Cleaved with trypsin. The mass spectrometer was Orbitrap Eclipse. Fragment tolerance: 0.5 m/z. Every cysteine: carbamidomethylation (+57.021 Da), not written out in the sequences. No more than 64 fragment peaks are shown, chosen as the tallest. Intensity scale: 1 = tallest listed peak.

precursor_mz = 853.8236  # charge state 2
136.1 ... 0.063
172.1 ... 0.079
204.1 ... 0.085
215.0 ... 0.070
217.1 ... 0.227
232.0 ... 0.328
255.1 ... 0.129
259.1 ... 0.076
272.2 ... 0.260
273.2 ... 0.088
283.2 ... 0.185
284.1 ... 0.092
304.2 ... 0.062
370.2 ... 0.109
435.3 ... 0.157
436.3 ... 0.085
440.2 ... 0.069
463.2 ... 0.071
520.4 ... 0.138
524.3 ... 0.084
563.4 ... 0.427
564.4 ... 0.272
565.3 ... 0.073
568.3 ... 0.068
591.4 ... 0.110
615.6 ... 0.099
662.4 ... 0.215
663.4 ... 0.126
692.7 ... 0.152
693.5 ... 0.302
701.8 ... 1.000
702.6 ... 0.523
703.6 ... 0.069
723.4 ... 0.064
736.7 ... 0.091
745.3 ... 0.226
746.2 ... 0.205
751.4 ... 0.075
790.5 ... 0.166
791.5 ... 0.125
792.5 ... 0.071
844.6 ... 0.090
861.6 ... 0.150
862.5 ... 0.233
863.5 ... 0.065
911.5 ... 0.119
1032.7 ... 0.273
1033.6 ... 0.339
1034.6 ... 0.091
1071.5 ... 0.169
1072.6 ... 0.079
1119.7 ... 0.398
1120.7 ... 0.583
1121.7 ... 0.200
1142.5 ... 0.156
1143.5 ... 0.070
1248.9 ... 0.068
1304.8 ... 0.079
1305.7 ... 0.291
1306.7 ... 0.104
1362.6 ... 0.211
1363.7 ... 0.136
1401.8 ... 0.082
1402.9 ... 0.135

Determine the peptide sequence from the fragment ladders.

With a charge of 2+, the precursor at m/z 853.8236 amounts to 1705.633 Da as a neutral molecule.

y ions: C-terminus first, starting mass water plus a proton (19.018):
y 463.2: +444.2 = residues left unassigned
y 520.4: +57.2 = G
y 591.4: +71.0 = A
y 751.4: +160.0 = C(+57.02)
y 911.5: +160.1 = C(+57.02)
y 1071.5: +160.0 = C(+57.02)
y 1142.5: +71.0 = A
y 1305.7: +163.2 = Y
y 1362.6: +56.9 = G
From the last y ion to the intact peptide (MH+): 344.0 = residues left unassigned

b series, read from the N-terminus, beginning at a proton (1.007):
b2 232.0: +231.0 = a mass that would fit A + C(+57.02)
b 565.3: +333.3 = a mass that would fit F + W, or M(+15.99) + W

Joining the ladders at b 232.0 and y 1362.6: 113.0 = L/I

The steps fix <231.0>LGYACCCAG<444.2>, where a mass stands for residues that they leave open. Read L as L or I.

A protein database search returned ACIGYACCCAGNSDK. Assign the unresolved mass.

AC(cam) accounts for the 231.0 gap (calc. 231.068).
NSDK accounts for the 444.2 gap (calc. 444.197).
Its calculated mass is 1705.632 Da, and the precursor gives 1705.633.

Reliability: 0.99
Annotated peaks: y4 (463.2), y5 +G (520.4), y6 +A (591.4), y7 +C (751.4), y8 +C (911.5), y9 +C (1071.5), y10 +A (1142.5), y11 +Y (1305.7), y12 +G (1362.6), b2 +AC (232.0), b5 +IGY (565.3), a2 (204.1), imm. Y (136.1), y9 M+1 (1072.6), y10 M+1 (1143.5), y11 M+1 (1306.7), y12 M+1 (1363.7)